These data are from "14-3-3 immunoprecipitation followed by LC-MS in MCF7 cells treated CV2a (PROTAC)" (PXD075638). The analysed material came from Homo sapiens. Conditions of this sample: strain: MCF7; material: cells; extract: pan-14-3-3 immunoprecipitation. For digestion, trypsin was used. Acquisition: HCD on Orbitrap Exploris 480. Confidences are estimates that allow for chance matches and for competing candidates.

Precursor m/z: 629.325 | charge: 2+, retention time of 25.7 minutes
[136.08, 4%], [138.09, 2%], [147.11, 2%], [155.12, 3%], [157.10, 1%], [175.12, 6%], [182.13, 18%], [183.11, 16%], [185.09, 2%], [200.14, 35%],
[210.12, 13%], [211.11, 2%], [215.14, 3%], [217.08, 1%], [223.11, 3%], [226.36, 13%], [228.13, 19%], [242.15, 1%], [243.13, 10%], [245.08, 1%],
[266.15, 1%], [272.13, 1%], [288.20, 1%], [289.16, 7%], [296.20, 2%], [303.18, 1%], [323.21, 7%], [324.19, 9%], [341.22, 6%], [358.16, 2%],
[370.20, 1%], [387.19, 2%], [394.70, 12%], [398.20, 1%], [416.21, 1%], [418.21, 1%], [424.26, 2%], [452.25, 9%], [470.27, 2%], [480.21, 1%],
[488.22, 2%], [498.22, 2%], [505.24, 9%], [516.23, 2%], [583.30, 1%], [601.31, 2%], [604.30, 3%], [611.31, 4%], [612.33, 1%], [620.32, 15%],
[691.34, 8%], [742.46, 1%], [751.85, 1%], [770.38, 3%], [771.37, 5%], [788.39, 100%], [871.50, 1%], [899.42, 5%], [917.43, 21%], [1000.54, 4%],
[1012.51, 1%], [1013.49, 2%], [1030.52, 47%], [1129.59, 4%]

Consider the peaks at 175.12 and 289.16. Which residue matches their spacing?
Peak-to-peak difference 114.04; matches asparagine (N), residue mass 114.04.

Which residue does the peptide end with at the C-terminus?
R (arginine).

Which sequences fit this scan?
QVLEPSVSENR
ID confidence: near certain, 99%

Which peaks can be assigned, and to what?
- PS-CO internal, 157.10
- y1, 175.12
- PS internal, 185.09
- a2, 200.14
- b2-H2O, 210.12
- b2-NH3, 211.11
- LE-CO internal, 215.14
- SE internal, 217.08
- b2, 228.13
- LE internal, 243.13
- y2-NH3, 272.13
- y2, 289.16
- b3-H2O, 323.21
- b3-NH3, 324.19
- b3, 341.22
- y7++, 394.70
- y3, 418.21
- b4-H2O, 452.25
- y4, 505.24
- y5, 604.30
- parent-H2O++, 620.32
- y6, 691.34
- y7-H2O, 770.38
- y7-NH3, 771.37
- y7, 788.39
- y8-H2O, 899.42
- y8, 917.43
- y9-H2O, 1012.51
- y9-NH3, 1013.49
- y9, 1030.52
- y10, 1129.59
Probable co-eluting peptide: KEEELQAALAR, 2+, precursor 629.34. Ions: b3 387.19, b4 516.23, y7 742.46, y8 871.50